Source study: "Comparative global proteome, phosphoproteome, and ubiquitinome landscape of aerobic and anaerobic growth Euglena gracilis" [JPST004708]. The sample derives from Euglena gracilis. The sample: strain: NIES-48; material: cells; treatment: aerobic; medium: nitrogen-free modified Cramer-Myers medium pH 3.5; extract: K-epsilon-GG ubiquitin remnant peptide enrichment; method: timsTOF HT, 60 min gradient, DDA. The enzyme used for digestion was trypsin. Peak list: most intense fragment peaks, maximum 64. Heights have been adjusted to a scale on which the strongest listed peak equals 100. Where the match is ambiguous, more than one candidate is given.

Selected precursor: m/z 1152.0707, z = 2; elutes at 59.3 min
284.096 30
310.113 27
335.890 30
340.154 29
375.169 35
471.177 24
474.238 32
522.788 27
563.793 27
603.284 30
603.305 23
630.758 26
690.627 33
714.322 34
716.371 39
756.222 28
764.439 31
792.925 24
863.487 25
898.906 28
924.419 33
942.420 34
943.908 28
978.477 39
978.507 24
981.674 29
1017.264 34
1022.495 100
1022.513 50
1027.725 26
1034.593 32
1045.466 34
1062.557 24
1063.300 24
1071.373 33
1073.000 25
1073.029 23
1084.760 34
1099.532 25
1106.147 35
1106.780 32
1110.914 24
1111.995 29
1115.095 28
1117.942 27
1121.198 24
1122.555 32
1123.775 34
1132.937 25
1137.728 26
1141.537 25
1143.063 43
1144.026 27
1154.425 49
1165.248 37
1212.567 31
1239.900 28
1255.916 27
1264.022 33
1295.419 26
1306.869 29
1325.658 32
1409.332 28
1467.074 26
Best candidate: SATPLEDEVAQAIFDLEVNNK
Est. probability: 90%
Formula: C100H159N25O37
Precursor error: -2.6 ppm
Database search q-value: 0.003
Protein match: 40S ribosomal protein S7 (A0A7L5NT10)
Precursor neutral mass: 2302.127 Da
Fragment assignments: [(603.305, "y5"), (714.322, "b7"), (716.371, "y6"), (924.419, "b9-H2O"), (942.420, "b9"), (978.477, "y8"), (1022.513, "y18 2+"), (1073.029, "y19 2+"), (1099.532, "y20-H2O 2+"), (1141.537, "b11"), (1143.063, "parent-H2O 2+"), (1212.567, "b12"), (1325.658, "b13")]